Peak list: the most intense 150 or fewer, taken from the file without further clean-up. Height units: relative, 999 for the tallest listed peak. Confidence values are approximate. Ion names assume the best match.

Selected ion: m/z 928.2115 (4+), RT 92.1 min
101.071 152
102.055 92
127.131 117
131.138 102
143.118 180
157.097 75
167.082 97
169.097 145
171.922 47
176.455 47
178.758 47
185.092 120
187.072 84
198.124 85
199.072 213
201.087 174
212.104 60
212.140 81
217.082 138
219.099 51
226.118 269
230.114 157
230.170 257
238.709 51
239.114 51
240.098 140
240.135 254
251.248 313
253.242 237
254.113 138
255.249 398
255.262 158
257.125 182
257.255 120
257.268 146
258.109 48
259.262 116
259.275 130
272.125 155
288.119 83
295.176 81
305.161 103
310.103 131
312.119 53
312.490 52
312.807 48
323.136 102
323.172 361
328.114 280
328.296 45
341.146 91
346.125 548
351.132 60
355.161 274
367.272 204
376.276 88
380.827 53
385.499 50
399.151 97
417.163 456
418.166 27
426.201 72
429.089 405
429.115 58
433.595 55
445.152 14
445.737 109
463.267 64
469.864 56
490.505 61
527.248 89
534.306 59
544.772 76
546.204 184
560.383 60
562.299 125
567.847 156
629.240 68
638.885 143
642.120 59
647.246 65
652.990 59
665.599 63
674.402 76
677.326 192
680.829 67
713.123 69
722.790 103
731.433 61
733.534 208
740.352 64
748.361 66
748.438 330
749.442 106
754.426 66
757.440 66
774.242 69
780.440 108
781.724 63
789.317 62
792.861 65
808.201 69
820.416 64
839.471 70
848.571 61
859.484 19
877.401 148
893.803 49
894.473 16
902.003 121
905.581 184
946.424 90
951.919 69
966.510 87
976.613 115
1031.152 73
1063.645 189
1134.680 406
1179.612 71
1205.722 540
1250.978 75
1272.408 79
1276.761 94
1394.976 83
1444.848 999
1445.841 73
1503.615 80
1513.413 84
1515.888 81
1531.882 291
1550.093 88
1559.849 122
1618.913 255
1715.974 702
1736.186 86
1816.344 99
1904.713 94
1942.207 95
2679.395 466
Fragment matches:
- y(1)+, 376.276
- y(2)+, 733.534
- y(2)++, 367.272
- y(3)+, 848.571
- y(4)+, 905.581
- y(5)+, 976.613
- y(6)+, 1063.645
- y(7)+, 1134.680
- y(7)++, 567.847
- y(8)+, 1205.722
- y(9)+, 1276.761
- y(9)++, 638.885
- y(10)++, 674.402
- y(11)+, 1444.848
- y(12)+, 1531.882
- y(13)+, 1618.913
- y(14)+, 1715.974
- y(15)++, 902.003
- y(24)+, 2679.395
- y(24)+++, 893.803
- b(2)+, 217.082
- b(3)+, 346.125
- b(4)+, 417.163
- b(5)+, 546.204
- b(6)+, 647.246
- y(12)-H2O++, 757.440
- b(2)-H2O+, 199.072
- b(3)-H2O+, 328.114
- b(4)-H2O+, 399.151
- b(6)-H2O+, 629.240
- a(1)+, 102.055
- internal SP-CO, 157.097
- internal SP-H2O, 167.082
- internal PA, 169.097
- internal SP, 185.092
- internal AD, 187.072
- internal QP-CO, 198.124
- internal EA, 201.087
- internal TQ-H2O, 212.104
- internal QP, 226.118
- internal TQ, 230.114
- internal PAA, 240.135
- internal SPS-H2O, 254.113
- internal QQ, 257.125
- internal AAD, 258.109
- internal SPS, 272.125
- internal SEA, 288.119
- internal QPP, 323.172
- internal PAAD, 355.161
- internal PAADA, 426.201
- internal PPQPAA, 562.299
- imm Q, 101.071
- intact tag, 230.170
- tag reporter, 127.131
- tag reporter, 131.138
- b(4)+ 13C, 418.166
- y(11)+ 13C, 1445.841
Interpretation: (ac)-SSEAETQQQPPQPAADAESPSSPAAAASAGDK(tmt)K(tmt) [near certain, 99%]
Modifications: acetylation on the N-terminus, a TMT 6/10/11-plex tag on K32 and a TMT 6/10/11-plex tag on K33
Theoretical neutral mass: 3708.8121 Da
Intensity explained: 59%
Bond coverage: 21 of 32
Protein: Y box binding protein 1 (A0A3Q2DM49)
Position in protein: 2-34

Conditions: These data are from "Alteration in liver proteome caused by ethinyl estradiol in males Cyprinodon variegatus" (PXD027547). Derived from Cyprinodon variegatus. Conditions of this sample: run type: fraction series; material: liver; sex: male; TMT mix: 5 ethinyl estradiol 100 ng/L pools and 5 solvent control (DMSO) pools; time: 7 days exposure. The proteins had been digested by trypsin. For these measurements the instrument was LTQ Orbitrap Elite.